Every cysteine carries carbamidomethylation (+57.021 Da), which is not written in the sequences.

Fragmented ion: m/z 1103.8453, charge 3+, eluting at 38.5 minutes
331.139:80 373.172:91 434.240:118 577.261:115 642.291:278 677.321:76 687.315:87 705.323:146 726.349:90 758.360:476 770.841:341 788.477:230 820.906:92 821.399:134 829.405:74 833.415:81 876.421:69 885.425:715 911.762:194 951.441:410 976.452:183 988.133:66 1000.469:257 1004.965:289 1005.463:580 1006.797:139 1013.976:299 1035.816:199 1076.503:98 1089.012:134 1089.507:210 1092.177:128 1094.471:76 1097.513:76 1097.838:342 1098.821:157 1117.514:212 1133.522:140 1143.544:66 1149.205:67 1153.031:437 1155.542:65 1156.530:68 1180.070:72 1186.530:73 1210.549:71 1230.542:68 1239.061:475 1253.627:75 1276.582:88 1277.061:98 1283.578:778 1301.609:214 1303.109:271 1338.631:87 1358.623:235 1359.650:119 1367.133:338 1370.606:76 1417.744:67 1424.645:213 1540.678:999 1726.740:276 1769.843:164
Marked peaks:
y7: 758.360
y8 +A: 829.405
y10 +NG: 1000.469
y12 +GE: 1186.530
y13 +P: 1283.578
y13^2+: 642.291
y14 +S: 1370.606
y16 +P[+15.9949]G: 1540.678
y16^2+: 770.841
y18 +GE: 1726.740
y20^2+ +PK: 976.452
y21^2+ +G: 1004.965
y23^2+ +PA: 1089.012
y24^2+ +G: 1117.514
y25^2+ +A: 1153.031
y26^2+ +D: 1210.549
y27^2+ +G: 1239.061
y28^2+ +K: 1303.109
y29^2+ +A: 1338.631
y30^2+ +G: 1367.133
y31^2+ +D: 1424.645
y33^3+ +GL: 1006.797
y34^3+ +S: 1035.816
b6: 577.261
b8 +GA: 705.323
b9 +K: 833.415
b11 +GD: 1005.463
b12 +A: 1076.503
b13 +G: 1133.522
b15 +PA: 1301.609
b16 +G: 1358.623
b19^2+ +PKG: 820.906
b20 +E: 1769.843
b20^2+: 885.425
b23^2+ +P[+15.9949]GS: 1013.976
b26^2+ +PGE: 1155.542
b29^2+ +NGA: 1276.582
y27-NH3^2+: 1230.542
b4-H2O: 331.139
b8-H2O: 687.315
b20-H2O^2+: 876.421
a8: 677.321
p-H2O^3+: 1097.838
int SGLD: 373.172
y23^2+ 13C: 1089.507
Interpretation: GFSGLDGAKGDAGPAGPKGEP[+15.9949]GSPGENGAP[+15.9949]GQMGPR
P(correct): 60%
Lower-ranked matches: GFSGLDGAKGDAGPAGPKGEP[+15.9949]GSPGENGAPGQM[+15.9949]GPR, 5%; something else, 35%

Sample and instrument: This sample is of Homo sapiens origin. Sample details: material: healthy skin; clinical group: healthy volunteer. The sample was digested using trypsin. MS2 spectra: HCD, acquired on Q Exactive.